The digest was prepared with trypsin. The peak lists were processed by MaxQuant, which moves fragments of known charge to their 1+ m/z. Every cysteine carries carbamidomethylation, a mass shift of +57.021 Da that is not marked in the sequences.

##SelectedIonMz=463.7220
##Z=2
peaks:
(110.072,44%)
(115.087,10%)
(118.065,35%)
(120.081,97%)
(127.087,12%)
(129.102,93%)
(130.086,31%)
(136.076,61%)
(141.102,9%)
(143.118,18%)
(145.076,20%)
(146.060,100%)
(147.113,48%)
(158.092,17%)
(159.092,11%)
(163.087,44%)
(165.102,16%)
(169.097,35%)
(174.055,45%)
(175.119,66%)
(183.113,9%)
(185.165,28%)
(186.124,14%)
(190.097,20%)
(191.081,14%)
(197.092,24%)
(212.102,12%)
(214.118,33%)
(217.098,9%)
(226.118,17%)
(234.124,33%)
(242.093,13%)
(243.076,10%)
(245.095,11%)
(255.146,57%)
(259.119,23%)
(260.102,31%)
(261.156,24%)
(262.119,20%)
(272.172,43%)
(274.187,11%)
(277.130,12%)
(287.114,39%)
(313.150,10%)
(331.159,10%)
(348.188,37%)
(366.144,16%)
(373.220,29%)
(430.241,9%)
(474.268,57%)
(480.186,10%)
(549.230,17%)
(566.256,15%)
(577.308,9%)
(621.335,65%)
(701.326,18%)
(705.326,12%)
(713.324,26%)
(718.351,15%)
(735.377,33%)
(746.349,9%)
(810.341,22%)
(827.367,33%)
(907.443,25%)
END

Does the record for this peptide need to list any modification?
Yes, this peptide carries dioxidation on W4.

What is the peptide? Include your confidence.
1) VNFW[+31.9898]SNK (strong)

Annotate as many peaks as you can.
- imm. F, 120.081
- y1-18, 129.102
- y1, 147.113
- y3, 348.188
- y6, 827.367
- b2, 214.118
- y1-17, 130.086
- y5, 713.324
- b2-17, 197.092
- y2, 261.156
- y6-17, 810.341
- y4-17, 549.230
- y4, 566.256
- a2, 186.124
- imm. W, 159.092
- internal NFW[+31.9898], 480.186
- y3-17, 331.159

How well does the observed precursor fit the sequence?
Calc. m/z 463.7220, error +0.1 ppm.

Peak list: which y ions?
y1, y2, y3, y4, y5 and y6.